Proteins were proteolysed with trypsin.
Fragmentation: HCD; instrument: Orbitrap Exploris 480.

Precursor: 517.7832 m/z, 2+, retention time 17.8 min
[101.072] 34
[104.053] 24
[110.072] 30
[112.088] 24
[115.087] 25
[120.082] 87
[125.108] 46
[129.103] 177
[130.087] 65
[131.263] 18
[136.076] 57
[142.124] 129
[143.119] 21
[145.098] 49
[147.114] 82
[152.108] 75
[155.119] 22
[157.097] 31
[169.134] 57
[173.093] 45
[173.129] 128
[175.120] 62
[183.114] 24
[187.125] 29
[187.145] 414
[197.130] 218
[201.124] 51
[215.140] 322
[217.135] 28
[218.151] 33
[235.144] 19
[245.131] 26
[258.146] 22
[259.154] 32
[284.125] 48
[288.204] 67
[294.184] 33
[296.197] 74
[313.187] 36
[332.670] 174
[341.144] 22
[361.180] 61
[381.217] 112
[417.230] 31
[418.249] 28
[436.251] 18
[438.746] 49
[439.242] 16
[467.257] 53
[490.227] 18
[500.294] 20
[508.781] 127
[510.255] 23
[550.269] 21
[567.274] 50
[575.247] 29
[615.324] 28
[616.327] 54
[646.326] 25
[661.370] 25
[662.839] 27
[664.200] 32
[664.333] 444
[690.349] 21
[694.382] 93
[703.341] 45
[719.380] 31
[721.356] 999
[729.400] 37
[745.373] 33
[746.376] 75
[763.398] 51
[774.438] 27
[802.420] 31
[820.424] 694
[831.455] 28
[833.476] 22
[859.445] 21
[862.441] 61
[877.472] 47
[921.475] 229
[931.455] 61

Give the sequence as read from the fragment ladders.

With a charge of 2+, the precursor at m/z 517.7832 amounts to 1033.552 Da as a neutral molecule.

y-ion series, C-terminus onward, starting at 19.018 (water plus a proton):
y1 147.114: +128.096 = K
y2 294.184: +147.070 = F
y3 381.217: +87.033 = S
y4 510.255: +129.038 = E
y5 567.274: +57.019 = G
y6 664.333: +97.059 = P
y7 721.356: +57.023 = G
y8 820.424: +99.068 = V
y9 921.475: +101.051 = T
MH+ minus the last y ion: 113.08 = L/I

LTVGPGESFK is the matched peptide, and its calculated mass is 1033.544 Da. The mass differences alone cannot distinguish L from I.

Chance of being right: 99%
Annotated peaks:
mz,ion
147.114,y1
294.184,y2
381.217,y3
510.255,y4
567.274,y5
664.333,y6
332.670,y6++
721.356,y7
361.180,y7++
820.424,y8
921.475,y9
215.140,b2
129.103,y1-H2O
130.087,y1-NH3
646.326,y6-H2O
703.341,y7-H2O
802.420,y8-H2O
197.130,b2-H2O
296.197,b3-H2O
187.145,a2
508.781,parent-H2O++
157.097,VG internal
173.129,TV-CO internal
183.114,TV-H2O internal
201.124,TV internal
258.146,TVG internal
284.125,PGE internal
341.144,GPGE internal
120.082,imm F